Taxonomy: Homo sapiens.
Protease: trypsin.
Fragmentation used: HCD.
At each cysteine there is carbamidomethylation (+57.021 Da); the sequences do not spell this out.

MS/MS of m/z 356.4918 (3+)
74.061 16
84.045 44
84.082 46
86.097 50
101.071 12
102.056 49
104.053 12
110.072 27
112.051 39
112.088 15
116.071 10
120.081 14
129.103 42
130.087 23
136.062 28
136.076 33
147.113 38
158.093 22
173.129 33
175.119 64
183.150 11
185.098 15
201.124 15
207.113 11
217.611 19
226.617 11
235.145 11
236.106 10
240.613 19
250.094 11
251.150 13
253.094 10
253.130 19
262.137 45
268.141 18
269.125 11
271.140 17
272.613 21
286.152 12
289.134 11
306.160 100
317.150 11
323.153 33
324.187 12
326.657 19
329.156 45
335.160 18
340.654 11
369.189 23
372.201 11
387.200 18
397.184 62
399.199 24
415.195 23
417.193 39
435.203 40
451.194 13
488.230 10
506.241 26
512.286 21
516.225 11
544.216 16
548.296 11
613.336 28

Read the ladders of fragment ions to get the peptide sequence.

Precursor: m/z 356.4918; charge: 3+; neutral mass: 1066.454 Da.

With water plus a proton (19.018) as the starting point, the y ladder from the C-terminus reads:
y1 175.119: +156.101 = R
y2 306.160: +131.041 = M
y3 435.203: +129.043 = E
y4 506.241: +71.038 = A
Beyond the last y ion, up to the whole peptide (MH+): 561.22 = a gap of unknown composition

b series, reading in from the N-terminus, initial value a proton (1.007):
b2 286.152: +285.145 = perhaps E + R, or V + W (order unknown)
b3 415.195: +129.043 = E

Given the precursor mass, the b ion at 415.195 and the y ion at 506.241 break bonds that are 147.03 apart: M(+15.99)

That gives {285.145}EM[+15.9949]AEMR; these steps do not settle the rest.

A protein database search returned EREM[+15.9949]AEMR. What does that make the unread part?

285.145 = ER (calculated 285.144)
Peptide mass: 1066.454 Da (calculated).

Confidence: confident, 99%
Peak identities: 84.045 -> immonium E-18; 102.056 -> a1; 104.053 -> immonium M; 112.088 -> immonium R-17; 158.093 -> y1-17; 175.119 -> y1; 268.141 -> b2-18; 269.125 -> b2-17; 272.613 -> b4-18^2; 286.152 -> b2; 289.134 -> y2-17; 306.160 -> y2; 335.160 -> precursor-64^3; 387.200 -> a3; 397.184 -> b3-18; 415.195 -> b3; 417.193 -> y3-18; 435.203 -> y3; 488.230 -> y4-18; 506.241 -> y4; 544.216 -> b4-18